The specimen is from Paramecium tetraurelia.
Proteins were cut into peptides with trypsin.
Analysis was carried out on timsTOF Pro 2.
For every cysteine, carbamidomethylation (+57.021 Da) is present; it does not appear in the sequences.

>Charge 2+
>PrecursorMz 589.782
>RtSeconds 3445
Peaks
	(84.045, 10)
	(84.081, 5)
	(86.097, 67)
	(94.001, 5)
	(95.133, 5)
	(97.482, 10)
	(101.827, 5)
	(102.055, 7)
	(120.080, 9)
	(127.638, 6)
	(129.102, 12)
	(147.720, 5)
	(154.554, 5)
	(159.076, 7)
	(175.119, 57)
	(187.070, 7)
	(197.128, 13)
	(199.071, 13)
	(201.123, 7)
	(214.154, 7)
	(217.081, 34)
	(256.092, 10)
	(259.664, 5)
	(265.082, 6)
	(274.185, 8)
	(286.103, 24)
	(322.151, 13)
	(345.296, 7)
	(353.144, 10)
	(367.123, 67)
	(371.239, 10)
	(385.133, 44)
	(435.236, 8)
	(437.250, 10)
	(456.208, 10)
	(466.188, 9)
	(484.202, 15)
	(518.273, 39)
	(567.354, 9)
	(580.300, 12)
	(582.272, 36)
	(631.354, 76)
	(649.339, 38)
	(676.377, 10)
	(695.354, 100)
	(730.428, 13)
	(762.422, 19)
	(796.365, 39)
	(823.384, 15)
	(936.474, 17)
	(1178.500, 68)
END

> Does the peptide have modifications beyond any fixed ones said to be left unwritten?
Yes; cyclisation to pyroglutamate on the N-terminus, oxidation on M7 and oxidation on M9.

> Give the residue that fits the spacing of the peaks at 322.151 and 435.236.
Observed 113.085, residue mass 113.084, matched to leucine or isoleucine (L/I).

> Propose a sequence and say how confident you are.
{"(-17.03)-QGSEVLM(+15.99)LM(+15.99)R": "99%"}

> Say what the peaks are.
175.119	y1
322.151	y2
435.236	y3
582.272	y4
695.354	y5
256.092	b3
385.133	b4
484.202	b5
371.239	y3-64
518.273	y4-64
631.354	y5-64
730.428	y6-64
367.123	b4-18
466.188	b5-18
84.045	a1
456.208	a5
199.071	internal-SE-18
217.081	internal-SE
86.097	immonium L/I
102.055	immonium E

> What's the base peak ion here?
What appears at m/z 695.354 is y5, namely the last 5 residues (LMLMR), charge 1+.